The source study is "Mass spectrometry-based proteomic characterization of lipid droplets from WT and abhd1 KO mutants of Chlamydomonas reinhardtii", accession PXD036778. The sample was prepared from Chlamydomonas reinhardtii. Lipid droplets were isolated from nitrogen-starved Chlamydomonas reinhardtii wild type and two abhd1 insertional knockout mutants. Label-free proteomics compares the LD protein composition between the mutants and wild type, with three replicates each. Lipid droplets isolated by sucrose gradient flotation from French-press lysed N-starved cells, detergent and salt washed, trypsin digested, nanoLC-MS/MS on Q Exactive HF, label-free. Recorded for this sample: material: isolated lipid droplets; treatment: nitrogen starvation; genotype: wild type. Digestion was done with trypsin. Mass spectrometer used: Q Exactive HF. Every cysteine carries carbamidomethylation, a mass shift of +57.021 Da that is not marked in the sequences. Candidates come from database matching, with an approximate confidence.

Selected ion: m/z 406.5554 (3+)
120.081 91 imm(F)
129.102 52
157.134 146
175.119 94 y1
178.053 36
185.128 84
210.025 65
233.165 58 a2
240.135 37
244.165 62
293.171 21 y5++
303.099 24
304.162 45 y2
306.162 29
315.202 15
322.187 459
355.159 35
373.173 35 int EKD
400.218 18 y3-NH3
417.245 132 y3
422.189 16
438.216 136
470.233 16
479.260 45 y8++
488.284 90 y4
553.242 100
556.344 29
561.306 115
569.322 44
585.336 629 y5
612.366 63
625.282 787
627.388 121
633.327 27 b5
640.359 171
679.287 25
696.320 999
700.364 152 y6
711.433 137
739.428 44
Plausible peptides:
1) FIEKDPALER - 0.99
Modified residues: none
Monoisotopic mass: 1216.6452 Da
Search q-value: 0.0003
Protein: Clp R domain-containing protein (CHLRE_11g467575v5, A0A2K3D7B7)
Location: 359-368
Precursor neutral mass: 1216.644 Da
Order not fixed by the main ion series: F1-I2, E3-K4